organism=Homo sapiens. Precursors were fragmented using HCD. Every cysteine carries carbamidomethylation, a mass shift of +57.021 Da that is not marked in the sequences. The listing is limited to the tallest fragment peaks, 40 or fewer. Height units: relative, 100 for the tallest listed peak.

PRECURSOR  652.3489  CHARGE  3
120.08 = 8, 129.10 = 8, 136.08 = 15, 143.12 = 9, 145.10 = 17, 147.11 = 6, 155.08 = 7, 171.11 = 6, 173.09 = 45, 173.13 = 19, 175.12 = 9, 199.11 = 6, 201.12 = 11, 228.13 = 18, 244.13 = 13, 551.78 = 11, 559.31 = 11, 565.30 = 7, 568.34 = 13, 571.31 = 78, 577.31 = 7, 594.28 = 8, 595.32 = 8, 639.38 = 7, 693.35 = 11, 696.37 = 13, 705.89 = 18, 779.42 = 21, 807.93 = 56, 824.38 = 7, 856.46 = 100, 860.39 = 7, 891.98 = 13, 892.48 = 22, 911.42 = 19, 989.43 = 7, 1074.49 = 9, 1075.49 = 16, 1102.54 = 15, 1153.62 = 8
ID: TAAPGFTRPPLSAEEAALR
Reliability: highly likely
Close rivals: none
PTMs: none
Formula: C86H139N25O27
Calculated monoisotopic mass: 1954.0272 Da
Intensity explained: 67%
Backbone bonds with an ion: 8 of 18
Species: Homo sapiens
Observed mass: 1954.025 Da
Order not fixed by the main ion series: T1-A2, T7-R8, P9-E14, E15-L18
Peak annotations:
y16(2+) 856.46
y16(3+) 571.31
y15(2+) 807.93
b2 173.09
y17(2+) iso1 892.48
y14(2+) 779.42
int. LS-CO 173.13
y13(2+) 705.89
a2 145.10
b3 244.13
y17(2+) 891.98
y5 559.31
int. LS 201.12
y1 175.12
y11 1153.62
immonium F 120.08
y11(2+) 577.31
b2-H2O 155.08